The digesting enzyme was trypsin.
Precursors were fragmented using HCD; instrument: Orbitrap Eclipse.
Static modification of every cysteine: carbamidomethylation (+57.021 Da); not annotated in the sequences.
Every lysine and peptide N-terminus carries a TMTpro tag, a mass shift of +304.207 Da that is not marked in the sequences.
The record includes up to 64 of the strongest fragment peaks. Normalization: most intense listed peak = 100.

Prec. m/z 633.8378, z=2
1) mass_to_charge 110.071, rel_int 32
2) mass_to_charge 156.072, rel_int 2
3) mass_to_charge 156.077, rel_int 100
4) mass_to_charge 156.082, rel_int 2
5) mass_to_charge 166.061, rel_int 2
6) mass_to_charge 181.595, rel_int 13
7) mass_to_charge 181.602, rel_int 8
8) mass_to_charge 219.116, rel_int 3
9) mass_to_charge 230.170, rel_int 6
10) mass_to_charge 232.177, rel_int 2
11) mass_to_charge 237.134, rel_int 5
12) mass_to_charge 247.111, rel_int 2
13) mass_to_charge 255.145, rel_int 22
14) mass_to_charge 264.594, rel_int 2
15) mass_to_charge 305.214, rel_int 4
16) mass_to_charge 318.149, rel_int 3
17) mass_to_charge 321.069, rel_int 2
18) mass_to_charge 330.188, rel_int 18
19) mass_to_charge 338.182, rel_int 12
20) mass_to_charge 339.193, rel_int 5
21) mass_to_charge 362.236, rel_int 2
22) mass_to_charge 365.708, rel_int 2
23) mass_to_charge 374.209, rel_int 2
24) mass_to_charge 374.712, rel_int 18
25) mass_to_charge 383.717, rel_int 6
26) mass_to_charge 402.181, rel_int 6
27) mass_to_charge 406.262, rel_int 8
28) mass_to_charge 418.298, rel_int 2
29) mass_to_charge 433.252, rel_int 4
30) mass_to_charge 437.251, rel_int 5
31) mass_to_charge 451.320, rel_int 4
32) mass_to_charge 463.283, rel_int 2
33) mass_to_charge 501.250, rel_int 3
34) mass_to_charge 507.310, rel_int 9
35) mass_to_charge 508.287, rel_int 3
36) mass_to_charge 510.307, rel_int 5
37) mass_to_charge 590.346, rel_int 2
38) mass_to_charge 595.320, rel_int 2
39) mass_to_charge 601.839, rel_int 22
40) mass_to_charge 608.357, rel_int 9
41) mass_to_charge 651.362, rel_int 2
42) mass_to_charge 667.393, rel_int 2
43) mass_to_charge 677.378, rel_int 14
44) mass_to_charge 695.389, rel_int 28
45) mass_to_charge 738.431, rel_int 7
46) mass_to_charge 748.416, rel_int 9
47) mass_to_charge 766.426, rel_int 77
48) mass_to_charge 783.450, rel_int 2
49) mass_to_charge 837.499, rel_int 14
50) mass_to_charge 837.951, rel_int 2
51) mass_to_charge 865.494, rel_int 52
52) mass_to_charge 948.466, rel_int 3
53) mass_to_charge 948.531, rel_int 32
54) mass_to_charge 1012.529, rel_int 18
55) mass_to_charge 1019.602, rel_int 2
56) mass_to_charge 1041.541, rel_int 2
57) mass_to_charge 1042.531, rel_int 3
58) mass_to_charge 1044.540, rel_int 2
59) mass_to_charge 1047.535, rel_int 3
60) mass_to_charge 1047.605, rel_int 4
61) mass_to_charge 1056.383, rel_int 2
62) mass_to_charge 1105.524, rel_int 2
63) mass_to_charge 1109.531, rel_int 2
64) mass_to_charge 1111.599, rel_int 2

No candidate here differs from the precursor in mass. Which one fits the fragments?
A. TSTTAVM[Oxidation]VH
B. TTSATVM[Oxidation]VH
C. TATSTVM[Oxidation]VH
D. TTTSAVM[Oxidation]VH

(D)
Counting the matched b and y ions gives 10 for A, 10 for B, 9 for C and 12 for D.

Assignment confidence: 0.99
Explained peaks: y1 156.08, y2 255.15, y3 402.18, y4 501.25, b1 406.26, b2 507.31, b3 608.36, b4 695.39, b5 766.43, b6 865.49, b7 1012.53, b8 1111.60, y2-H2O 237.13, y3-CH4SO 338.18, y4-CH4SO 437.25, y5-CH4SO 508.29, y6-CH4SO 595.32, b3-H2O 590.35, b4-H2O 677.38, b5-H2O 748.42, b7-CH4SO 948.53, b8-CH4SO 1047.61, a4 667.39, a5 738.43, a6 837.50, p-CH4SO++ 601.84, internal VM[Oxidation]-CO 219.12, internal VM[Oxidation] 247.11, internal AVM[Oxidation] 318.15, immonium H 110.07, cleaved tag 305.21